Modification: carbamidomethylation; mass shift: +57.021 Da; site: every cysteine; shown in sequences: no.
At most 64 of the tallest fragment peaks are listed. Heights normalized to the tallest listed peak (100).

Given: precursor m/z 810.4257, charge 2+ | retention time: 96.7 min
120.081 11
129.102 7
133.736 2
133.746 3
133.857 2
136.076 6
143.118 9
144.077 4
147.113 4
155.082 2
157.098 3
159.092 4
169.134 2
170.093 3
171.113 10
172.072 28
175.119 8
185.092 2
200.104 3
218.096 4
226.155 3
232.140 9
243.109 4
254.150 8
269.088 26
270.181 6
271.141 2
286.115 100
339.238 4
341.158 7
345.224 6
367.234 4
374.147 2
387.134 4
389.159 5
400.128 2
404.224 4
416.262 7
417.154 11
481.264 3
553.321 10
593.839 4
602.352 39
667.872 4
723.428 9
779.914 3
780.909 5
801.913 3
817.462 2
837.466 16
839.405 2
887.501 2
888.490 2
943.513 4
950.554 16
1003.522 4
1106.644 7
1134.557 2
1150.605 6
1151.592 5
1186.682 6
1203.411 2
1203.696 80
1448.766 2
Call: [+43.0058]-QNMPGVINGIHALGR, 90%
Molecular formula: C68H114N24O20S; Theoretical neutral mass: 1618.8362 Da; Precursor mass error: +0.4 ppm; Bond coverage: 12 of 14; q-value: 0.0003; Measured neutral mass: 1618.837 Da; Residues the ladder does not order: G5-V6, G9-I10
Peak identities: {"175.119": "y1", "232.140": "y2", "345.224": "y3", "416.262": "y4", "553.321": "y5", "723.428": "y7", "837.466": "y8", "950.554": "y9", "1106.644": "y11", "1203.696": "y12", "602.352": "y12++", "667.872": "y13++", "1448.766": "y14", "172.072": "b1", "286.115": "b2", "417.154": "b3", "593.839": "y12-NH3++", "269.088": "b2-NH3", "400.128": "b3-NH3", "144.077": "a1", "389.159": "a3", "801.913": "precursor-NH3++", "129.102": "internal-GV-CO", "143.118": "internal-GI-CO", "155.082": "internal-PG", "157.098": "internal-GV", "171.113": "internal-GI", "254.150": "internal-PGV", "270.181": "internal-GVI", "367.234": "internal-PGVI"}

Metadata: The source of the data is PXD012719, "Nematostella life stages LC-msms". The sample originates from Nematostella vectensis. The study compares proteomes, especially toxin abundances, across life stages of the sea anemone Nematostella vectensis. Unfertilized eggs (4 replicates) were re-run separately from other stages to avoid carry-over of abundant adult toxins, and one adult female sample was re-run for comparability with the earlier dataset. Protease used: trypsin. Instrument and fragmentation method: Q Exactive, HCD.